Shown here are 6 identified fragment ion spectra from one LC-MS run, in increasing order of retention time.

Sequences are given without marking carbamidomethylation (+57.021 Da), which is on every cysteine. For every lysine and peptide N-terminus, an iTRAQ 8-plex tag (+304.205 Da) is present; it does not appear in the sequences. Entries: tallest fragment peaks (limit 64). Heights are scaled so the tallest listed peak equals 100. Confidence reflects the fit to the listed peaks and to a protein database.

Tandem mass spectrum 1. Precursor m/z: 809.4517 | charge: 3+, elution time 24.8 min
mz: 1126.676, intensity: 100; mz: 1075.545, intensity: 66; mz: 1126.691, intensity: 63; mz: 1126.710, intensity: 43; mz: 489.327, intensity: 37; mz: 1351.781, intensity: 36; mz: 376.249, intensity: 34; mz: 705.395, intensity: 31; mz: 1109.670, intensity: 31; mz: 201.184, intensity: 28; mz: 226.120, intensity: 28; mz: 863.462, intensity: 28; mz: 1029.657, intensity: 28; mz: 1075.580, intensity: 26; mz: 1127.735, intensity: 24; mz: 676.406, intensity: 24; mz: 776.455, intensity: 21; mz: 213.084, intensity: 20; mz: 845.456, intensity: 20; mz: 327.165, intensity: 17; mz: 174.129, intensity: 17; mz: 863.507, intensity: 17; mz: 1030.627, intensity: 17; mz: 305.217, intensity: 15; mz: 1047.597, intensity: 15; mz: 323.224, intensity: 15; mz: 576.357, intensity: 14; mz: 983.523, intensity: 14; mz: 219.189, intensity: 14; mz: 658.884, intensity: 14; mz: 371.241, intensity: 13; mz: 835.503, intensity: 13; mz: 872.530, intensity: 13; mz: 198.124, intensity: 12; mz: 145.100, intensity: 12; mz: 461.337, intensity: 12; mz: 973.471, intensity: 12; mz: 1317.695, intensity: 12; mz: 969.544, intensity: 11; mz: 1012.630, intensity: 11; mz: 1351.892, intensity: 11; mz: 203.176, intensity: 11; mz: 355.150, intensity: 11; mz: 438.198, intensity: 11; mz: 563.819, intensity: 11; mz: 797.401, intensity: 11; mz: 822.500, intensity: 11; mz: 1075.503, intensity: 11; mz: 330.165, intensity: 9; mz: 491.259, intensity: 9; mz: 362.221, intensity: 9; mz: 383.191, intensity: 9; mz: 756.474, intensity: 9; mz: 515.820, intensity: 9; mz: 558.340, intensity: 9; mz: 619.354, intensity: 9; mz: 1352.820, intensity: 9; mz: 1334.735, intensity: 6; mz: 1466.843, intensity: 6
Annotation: 371.241 is y3 +PVR | 1126.691 is y7 | 1351.781 is y9 +PQ | 676.406 is y9^2+ | 1466.843 is y10 +D | 376.249 is b1 +A | 489.327 is b2 +L | 576.357 is b3 +S | 705.395 is b4 +E | 776.455 is b5 +A | 863.462 is b6 +S | 1075.545 is b8 +PD | 1109.670 is y7-NH3 | 619.354 is y8-NH3^2+ | 845.456 is b6-H2O | 461.337 is a2 | 330.165 is internal LSE | 438.198 is internal PDPQ
Suggested sequence: ALSEASPDPQPPEKPVR
Match confidence: 99%
Mods: only the fixed ones
Explained intensity: 40%
Neutral mass: 2425.333 Da

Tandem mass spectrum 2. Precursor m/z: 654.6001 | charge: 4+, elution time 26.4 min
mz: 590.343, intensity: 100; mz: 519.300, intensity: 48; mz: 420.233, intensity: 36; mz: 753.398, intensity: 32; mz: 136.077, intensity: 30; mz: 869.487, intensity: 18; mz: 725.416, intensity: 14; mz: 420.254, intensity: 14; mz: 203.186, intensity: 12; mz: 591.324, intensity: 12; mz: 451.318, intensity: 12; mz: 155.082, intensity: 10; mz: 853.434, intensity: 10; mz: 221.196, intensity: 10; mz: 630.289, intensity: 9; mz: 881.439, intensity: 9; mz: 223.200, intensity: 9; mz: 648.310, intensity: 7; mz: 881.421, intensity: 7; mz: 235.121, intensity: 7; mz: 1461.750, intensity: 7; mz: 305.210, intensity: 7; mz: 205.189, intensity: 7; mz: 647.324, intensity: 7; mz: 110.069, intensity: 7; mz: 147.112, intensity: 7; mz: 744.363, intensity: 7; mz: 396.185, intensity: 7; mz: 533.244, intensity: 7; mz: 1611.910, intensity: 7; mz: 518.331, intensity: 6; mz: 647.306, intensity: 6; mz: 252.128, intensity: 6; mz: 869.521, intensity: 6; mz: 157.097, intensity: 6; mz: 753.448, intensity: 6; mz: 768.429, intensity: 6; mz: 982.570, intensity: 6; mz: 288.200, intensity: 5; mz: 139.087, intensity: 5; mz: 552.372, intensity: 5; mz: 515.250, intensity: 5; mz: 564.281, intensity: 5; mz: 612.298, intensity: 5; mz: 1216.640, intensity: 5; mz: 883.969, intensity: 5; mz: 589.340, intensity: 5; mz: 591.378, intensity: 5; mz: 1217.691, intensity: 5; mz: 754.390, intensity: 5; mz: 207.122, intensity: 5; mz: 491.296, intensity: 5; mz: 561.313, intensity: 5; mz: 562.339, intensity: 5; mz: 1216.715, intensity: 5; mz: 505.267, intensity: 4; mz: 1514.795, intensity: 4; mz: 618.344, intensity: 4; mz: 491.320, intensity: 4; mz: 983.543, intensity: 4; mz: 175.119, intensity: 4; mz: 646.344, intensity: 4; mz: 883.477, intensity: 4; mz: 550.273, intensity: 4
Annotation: 451.318 is y1 +K | 552.372 is y2 +T | 768.429 is y4 +DT | 869.487 is y5 +T | 982.570 is y6 +I | 1514.795 is y11 | 883.477 is y14^2+ +PGP | 420.233 is b1 +D | 519.300 is b2 +V | 590.343 is b3 +A | 753.398 is b4 +Y | 491.320 is a2 | 562.339 is a3 | 155.082 is internal PG | 396.185 is internal PPSN | 533.244 is internal PSNPH | 110.069 is immonium H | 136.077 is immonium Y | 305.210 is tag ion
Suggested sequence: DVAYPPGPPSNPHITDTTK
Match confidence: 99%
Mods: only the fixed ones
Explained intensity: 54%
Neutral mass: 2614.371 Da

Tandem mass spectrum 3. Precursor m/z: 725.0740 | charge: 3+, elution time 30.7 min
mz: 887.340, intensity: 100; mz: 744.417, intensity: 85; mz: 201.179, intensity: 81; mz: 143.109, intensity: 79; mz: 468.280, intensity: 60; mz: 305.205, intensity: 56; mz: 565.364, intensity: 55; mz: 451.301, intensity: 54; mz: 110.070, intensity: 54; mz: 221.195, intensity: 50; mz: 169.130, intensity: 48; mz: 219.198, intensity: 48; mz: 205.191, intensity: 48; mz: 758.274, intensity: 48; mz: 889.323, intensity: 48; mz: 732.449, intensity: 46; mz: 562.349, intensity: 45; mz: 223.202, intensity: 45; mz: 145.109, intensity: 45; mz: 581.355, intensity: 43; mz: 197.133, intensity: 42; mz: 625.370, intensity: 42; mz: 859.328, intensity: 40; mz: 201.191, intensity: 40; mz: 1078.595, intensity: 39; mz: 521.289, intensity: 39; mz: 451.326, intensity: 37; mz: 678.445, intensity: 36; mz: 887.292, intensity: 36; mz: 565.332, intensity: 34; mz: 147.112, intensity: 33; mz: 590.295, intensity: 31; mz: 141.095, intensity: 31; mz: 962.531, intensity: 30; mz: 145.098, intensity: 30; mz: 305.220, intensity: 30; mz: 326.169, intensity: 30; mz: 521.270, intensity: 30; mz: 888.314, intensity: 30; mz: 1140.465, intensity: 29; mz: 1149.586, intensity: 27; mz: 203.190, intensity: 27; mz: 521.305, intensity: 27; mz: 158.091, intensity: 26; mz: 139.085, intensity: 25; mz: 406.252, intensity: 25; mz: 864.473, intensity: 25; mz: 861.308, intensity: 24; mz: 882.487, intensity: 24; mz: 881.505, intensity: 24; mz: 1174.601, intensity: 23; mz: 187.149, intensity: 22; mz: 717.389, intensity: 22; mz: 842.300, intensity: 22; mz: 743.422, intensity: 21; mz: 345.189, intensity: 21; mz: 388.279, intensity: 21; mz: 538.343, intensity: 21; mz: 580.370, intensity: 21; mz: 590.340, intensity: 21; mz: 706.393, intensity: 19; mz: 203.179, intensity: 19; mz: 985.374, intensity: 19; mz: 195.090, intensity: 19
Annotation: 451.326 is y1 +K | 565.364 is y3 +GG | 678.445 is y4 +L | 468.280 is b1 +Y | 581.355 is b2 +L | 744.417 is b3 +Y | 706.393 is y11-H2O^2+ | 1149.586 is b7-H2O | 110.070 is immonium H
Suggested sequence: YLYHGQTLNTLGGK
Match confidence: 90%
Mods: only the fixed ones
Explained intensity: 18%
Neutral mass: 2172.200 Da

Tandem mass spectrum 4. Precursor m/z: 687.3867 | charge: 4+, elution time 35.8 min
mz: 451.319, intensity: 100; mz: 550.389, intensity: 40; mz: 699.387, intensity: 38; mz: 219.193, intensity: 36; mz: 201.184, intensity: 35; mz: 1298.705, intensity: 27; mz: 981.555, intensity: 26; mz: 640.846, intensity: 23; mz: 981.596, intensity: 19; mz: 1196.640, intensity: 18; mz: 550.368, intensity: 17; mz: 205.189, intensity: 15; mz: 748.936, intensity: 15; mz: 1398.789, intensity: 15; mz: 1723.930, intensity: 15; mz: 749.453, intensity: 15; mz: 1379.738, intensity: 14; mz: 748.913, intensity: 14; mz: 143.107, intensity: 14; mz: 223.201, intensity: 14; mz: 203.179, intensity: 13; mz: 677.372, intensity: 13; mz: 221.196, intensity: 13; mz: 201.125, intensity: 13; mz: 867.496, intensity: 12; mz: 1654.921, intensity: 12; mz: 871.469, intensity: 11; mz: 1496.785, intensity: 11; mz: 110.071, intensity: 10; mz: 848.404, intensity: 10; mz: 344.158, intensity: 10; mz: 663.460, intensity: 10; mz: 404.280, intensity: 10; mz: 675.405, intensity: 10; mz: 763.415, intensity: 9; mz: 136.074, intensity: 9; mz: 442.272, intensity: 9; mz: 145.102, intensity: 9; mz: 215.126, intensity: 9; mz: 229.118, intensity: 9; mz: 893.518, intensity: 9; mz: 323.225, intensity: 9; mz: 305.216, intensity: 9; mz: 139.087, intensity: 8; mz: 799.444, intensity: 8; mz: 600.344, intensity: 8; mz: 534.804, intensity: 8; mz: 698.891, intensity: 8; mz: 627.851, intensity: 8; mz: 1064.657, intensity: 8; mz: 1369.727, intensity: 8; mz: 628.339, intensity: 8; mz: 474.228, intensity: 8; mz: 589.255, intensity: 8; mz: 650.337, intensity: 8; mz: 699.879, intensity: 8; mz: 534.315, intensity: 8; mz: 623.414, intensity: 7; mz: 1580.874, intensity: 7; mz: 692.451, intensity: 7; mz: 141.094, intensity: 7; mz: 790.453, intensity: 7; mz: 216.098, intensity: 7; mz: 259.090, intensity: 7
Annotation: 451.319 is y1 +K | 550.389 is y2 +V | 663.460 is y3 +L | 893.518 is y5 +DD | 534.315 is b4^2+ | 698.891 is b7^2+ +ETV | 640.846 is b6-NH3^2+ | 1379.738 is b7-NH3 | 790.453 is b9-NH3^2+ | 1723.930 is b11-NH3
Suggested sequence: KENSETVVTGSLDDLVK
Match confidence: 90%
Mods: only the fixed ones
Explained intensity: 26%
Neutral mass: 2745.518 Da

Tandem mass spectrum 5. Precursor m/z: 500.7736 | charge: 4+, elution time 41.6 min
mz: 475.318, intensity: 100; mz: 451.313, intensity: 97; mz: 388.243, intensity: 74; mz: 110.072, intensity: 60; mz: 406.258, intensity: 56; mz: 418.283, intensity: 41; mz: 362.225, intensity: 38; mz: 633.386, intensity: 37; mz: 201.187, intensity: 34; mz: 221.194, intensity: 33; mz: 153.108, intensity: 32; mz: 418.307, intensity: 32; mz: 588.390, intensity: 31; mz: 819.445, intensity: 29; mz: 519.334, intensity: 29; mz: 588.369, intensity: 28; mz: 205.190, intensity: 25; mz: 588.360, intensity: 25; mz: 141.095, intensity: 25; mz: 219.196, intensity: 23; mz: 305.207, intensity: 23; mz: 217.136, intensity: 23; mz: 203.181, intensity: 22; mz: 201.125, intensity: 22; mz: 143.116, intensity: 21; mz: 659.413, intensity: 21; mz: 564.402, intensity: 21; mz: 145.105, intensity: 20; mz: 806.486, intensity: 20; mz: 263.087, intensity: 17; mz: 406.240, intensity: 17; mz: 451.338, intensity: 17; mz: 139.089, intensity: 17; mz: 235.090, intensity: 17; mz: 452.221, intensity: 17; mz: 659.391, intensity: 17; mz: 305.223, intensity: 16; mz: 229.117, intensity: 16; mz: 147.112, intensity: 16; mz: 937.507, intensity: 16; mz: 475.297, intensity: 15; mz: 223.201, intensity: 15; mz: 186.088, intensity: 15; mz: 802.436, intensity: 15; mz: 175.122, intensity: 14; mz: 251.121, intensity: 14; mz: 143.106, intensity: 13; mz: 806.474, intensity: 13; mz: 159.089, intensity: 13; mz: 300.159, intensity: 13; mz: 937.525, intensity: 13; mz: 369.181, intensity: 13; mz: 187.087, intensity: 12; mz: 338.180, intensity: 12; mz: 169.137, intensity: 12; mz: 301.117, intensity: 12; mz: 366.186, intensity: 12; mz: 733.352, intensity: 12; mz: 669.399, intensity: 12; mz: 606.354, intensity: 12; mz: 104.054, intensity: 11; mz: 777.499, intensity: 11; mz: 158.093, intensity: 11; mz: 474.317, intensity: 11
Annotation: 451.313 is y1 +K | 588.369 is y2 +H | 659.413 is y3 +A | 806.486 is y4 +F | 937.525 is y5 +M | 406.258 is b1 +T | 633.386 is b3 +LN | 819.445 is b5 +AD | 802.436 is b5-NH3 | 104.054 is immonium M | 110.072 is immonium H
Suggested sequence: TLNADLMMFAHK
Match confidence: 99%
Mods: only the fixed ones
Explained intensity: 25%
Neutral mass: 1999.065 Da

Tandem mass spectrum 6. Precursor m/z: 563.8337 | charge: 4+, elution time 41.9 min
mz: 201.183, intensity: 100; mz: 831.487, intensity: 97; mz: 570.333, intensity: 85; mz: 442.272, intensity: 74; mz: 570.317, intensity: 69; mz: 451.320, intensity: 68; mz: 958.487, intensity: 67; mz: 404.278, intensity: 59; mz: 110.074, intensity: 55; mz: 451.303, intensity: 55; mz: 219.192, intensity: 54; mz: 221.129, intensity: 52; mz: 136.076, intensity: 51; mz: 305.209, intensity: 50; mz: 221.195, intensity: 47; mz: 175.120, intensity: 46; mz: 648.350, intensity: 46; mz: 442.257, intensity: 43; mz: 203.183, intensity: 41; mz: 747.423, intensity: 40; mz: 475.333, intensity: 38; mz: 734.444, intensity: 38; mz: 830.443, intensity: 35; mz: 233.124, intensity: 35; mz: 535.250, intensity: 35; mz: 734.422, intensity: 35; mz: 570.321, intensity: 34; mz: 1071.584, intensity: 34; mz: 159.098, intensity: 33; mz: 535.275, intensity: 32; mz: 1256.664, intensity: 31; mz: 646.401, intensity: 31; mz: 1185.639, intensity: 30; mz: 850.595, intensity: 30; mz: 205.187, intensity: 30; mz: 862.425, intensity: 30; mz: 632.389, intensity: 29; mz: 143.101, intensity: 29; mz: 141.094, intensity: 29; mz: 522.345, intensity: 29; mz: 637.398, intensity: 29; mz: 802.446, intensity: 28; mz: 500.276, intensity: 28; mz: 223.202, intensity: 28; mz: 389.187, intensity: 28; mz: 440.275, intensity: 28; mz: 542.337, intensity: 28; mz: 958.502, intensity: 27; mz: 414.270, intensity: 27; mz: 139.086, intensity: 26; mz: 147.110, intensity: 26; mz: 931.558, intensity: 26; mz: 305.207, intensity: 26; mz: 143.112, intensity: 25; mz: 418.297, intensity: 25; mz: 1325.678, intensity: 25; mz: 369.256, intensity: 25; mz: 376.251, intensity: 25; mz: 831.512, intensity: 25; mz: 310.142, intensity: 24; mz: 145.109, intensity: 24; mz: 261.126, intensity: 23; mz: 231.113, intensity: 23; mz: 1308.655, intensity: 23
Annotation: 175.120 is y1 +R | 535.275 is y4 +TQM | 648.350 is y5 +L | 747.423 is y6 +V | 369.256 is b1^2+ +K | 850.595 is b2 +L | 475.333 is b3^2+ +V | 646.401 is b6^2+ +VEN | 637.398 is b6-H2O^2+
Suggested sequence: KLVVENVDVLTQMR
Match confidence: 90%
Mods: only the fixed ones
Explained intensity: 13%
Neutral mass: 2251.306 Da

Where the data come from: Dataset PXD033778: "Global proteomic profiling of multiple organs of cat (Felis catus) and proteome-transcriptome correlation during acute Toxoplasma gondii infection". Sample organism: Felis catus. Recorded for this sample: time: 7 days post-infection. Digestion of the proteins employed trypsin. The peptides were measured on TripleTOF 5600.